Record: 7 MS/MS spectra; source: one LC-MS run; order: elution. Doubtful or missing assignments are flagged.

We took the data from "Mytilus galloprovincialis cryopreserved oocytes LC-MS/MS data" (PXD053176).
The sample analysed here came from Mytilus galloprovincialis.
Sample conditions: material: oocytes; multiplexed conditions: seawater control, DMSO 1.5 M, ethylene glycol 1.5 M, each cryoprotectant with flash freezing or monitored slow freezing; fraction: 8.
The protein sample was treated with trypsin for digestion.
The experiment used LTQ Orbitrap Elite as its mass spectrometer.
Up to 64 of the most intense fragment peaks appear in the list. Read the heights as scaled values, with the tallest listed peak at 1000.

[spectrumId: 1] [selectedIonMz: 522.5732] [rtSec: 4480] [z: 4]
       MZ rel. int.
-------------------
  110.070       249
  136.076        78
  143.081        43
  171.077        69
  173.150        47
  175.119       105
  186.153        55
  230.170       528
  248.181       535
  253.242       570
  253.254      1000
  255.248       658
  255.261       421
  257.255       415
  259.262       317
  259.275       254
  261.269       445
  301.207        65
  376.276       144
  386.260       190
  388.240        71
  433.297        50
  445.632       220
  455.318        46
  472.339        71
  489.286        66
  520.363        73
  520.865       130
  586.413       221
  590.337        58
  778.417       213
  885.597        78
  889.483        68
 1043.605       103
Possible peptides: no reliable match

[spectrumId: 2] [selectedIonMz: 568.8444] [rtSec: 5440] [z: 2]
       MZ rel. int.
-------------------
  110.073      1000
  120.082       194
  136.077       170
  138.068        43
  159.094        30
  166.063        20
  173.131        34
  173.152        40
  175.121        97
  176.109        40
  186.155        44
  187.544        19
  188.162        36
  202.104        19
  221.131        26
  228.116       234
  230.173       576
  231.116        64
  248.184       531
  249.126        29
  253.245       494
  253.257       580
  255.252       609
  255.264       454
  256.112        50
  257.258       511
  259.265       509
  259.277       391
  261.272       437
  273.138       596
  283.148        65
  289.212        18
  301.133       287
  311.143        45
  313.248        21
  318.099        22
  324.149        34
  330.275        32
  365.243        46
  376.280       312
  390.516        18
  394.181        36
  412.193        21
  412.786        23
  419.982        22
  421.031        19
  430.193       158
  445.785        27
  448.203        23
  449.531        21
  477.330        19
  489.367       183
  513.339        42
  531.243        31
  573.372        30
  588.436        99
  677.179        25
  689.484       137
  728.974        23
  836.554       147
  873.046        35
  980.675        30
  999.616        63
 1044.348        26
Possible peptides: no reliable match

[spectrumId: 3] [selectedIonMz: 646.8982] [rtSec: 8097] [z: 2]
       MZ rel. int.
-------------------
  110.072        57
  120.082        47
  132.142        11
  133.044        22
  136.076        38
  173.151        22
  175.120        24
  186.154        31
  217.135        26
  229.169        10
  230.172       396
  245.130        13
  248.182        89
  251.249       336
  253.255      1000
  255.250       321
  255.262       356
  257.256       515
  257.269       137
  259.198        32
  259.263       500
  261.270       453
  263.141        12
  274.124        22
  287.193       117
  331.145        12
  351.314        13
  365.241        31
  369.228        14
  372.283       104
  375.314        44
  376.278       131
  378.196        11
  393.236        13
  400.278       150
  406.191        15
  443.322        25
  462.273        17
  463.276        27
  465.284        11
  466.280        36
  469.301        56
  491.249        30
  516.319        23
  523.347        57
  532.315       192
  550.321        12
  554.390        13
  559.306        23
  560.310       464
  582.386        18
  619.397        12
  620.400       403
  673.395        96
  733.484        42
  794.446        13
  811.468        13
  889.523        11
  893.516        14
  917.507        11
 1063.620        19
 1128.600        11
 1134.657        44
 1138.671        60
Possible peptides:
* [TMT6plex]-GLC[Carbamidomethyl]IPFK[TMT6plex], probability 85%
Interpreted peaks: 120.08 -> F immonium | 133.04 -> C(cam) immonium | 230.17 -> whole tag | 259.20 -> a(1) | 287.19 -> b(1) | 372.28 -> a(2) | 376.28 -> y(1) | 400.28 -> b(2) | 523.35 -> y(2) | 532.32 -> a(3) | 560.31 -> b(3) | 620.40 -> y(3) | 673.40 -> b(4) | 733.48 -> y(4) | 893.52 -> y(5)

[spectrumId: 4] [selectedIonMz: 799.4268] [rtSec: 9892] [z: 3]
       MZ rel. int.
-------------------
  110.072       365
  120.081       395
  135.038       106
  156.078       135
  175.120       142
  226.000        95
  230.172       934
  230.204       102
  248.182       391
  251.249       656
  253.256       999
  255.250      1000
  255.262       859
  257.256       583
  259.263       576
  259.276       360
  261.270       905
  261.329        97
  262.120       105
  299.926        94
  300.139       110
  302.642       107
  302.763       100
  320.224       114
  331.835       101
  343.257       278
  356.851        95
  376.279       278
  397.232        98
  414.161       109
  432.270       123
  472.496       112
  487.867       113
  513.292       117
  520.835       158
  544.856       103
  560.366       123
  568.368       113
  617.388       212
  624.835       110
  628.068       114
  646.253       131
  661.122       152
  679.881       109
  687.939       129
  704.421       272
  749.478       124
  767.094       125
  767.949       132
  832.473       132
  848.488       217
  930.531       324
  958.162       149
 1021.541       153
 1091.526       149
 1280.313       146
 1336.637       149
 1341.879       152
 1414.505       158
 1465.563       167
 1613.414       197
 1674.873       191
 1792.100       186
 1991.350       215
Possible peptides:
* [TMT6plex]-IPQTFNPMAC[Carbamidomethyl]FGVSGPSK[TMT6plex], probability 80%
Interpreted peaks: 120.08 -> F immonium | 230.17 -> whole tag | 343.26 -> b(1) | 376.28 -> y(1) | 560.37 -> y(3) | 568.37 -> b(3) | 617.39 -> y(4) | 704.42 -> y(5) | 930.53 -> b(6)

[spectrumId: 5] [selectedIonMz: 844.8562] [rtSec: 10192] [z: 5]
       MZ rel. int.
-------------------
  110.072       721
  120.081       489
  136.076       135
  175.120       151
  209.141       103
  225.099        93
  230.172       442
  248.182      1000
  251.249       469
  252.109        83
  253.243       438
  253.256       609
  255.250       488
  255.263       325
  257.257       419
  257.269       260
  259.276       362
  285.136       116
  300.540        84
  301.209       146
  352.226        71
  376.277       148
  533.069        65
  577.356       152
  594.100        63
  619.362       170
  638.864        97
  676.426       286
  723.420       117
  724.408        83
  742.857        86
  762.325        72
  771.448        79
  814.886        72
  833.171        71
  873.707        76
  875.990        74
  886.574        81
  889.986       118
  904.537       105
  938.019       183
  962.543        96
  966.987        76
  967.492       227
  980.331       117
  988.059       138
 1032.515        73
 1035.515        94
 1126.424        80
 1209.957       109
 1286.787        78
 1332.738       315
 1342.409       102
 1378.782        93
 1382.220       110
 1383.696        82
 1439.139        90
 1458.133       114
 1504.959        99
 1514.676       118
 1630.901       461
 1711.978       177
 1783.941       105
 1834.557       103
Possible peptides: unassigned

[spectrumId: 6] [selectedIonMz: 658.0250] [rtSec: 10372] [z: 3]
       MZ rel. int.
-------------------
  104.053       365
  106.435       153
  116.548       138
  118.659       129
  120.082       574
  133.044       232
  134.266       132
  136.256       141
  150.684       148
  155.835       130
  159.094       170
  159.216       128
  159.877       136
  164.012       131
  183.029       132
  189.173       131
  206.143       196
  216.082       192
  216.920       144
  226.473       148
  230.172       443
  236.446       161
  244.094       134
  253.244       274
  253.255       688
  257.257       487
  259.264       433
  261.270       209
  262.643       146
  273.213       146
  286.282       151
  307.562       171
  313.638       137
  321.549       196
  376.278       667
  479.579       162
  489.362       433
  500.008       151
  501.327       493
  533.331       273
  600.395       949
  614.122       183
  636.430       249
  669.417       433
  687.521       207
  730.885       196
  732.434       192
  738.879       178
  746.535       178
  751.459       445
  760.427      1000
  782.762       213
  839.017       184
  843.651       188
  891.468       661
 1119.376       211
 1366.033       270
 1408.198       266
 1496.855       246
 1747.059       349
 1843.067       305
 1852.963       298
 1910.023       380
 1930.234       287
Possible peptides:
* [TMT6plex]-ASLVC[Carbamidomethyl]MMAGADFIK[TMT6plex], probability 99%
Interpreted peaks: 104.05 -> M immonium | 120.08 -> F immonium | 133.04 -> C(cam) immonium | 230.17 -> whole tag | 244.09 -> int. GAD | 273.21 -> a(1) | 376.28 -> y(1) | 489.36 -> y(2) | 501.33 -> b(3) | 600.40 -> b(4) | 636.43 -> y(3) | 732.43 -> a(5) | 751.46 -> y(4) | 760.43 -> b(5) | 891.47 -> b(6)

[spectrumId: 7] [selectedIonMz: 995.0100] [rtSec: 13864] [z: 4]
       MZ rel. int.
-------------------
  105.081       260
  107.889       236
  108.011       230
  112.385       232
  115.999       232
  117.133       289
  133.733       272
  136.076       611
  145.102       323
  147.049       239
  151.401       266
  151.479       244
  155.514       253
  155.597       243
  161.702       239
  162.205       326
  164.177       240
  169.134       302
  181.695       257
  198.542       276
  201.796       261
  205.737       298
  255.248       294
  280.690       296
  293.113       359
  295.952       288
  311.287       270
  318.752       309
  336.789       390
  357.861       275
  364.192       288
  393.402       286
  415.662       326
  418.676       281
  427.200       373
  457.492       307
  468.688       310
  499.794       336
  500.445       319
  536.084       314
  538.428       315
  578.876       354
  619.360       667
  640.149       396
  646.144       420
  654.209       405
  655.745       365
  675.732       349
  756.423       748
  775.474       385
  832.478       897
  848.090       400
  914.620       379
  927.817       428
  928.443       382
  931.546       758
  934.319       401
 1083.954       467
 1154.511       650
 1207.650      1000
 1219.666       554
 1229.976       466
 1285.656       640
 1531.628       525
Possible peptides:
* [TMT6plex]-LFNLDVFEYELYNPMALYGAVPVMMAHNEK[TMT6plex], probability 60%
Interpreted peaks: 136.08 -> Y immonium | 619.36 -> y(3) | 756.42 -> y(4) | 832.48 -> b(5) | 931.55 -> b(6) | 1207.65 -> b(8) | 1285.66 -> y(9)